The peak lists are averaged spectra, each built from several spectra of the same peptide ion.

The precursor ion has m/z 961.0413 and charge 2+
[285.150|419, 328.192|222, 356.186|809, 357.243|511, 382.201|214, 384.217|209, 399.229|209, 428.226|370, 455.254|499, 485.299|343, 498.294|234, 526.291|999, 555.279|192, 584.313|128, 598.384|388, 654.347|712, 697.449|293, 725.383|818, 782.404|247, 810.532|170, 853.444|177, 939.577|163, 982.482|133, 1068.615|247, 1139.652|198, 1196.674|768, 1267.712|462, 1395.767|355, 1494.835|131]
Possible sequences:
  AAAAAAVQAGAEEIVLQPIK [99%]
Mods: none
Molecular formula: C85H145N23O27
Residues the ladder does not order: P18-K20
Assigned peaks: y3 +PIK at 357.243 | y4 +Q at 485.299 | y5 +L at 598.384 | y6 +V at 697.449 | y7 +I at 810.532 | y8 +E at 939.577 | y9 +E at 1068.615 | y10 +A at 1139.652 | y11 +G at 1196.674 | y12 +A at 1267.712 | y13 +Q at 1395.767 | y14 +V at 1494.835 | b4 at 285.150 | b5 +A at 356.186 | b7 +AV at 526.291 | b8 +Q at 654.347 | b9 +A at 725.383 | b10 +G at 782.404 | b11 +A at 853.444 | b12 +E at 982.482 | a5 at 328.192 | a7 at 498.294

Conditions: The sample was taken from Zea mays. Fragmented by CID.